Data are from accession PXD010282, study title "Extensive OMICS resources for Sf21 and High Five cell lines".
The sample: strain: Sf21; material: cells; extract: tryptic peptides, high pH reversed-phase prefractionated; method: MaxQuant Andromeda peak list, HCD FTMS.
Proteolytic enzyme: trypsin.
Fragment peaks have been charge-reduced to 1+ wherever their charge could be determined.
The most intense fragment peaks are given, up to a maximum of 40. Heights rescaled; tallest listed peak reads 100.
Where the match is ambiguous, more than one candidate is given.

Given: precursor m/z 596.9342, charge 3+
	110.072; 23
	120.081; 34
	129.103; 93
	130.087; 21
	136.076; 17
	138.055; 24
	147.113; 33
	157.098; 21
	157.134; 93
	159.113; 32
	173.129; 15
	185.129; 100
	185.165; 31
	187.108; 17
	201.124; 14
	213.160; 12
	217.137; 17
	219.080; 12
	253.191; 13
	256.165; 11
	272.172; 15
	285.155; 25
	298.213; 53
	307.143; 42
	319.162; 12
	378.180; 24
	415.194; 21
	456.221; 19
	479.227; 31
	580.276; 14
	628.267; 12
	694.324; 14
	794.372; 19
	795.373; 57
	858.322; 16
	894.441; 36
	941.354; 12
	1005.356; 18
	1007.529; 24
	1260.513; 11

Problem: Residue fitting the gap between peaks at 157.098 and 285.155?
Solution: The gap equals 128.057 and corresponds to glutamine (Q), which has a residue mass of 128.059.

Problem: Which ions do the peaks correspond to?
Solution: 147.113 (y1 +K) | 319.162 (y3 +GD) | 456.221 (y4 +H) | 628.267 (y6 +GD) | 858.322 (y8 +DD) | 1005.356 (y9 +M(+15.99)) | 1260.513 (y12 +AAL) | 157.098 (b2 +GV) | 285.155 (b3 +Q) | 130.087 (y1-NH3) | 941.354 (y9-CH4SO) | 129.103 (a2) | 256.165 (internal-IAA) | 110.072 (immonium H)

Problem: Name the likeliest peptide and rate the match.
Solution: GVQMIAALM(+15.99)DDGDHGDK, probability 99%

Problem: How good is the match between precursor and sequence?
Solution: Error -0.6 ppm vs. calculated m/z 596.9346.

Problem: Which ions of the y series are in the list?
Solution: y1, y3, y4, y6, y8, y9 and y12.

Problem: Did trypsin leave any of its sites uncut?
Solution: None were missed.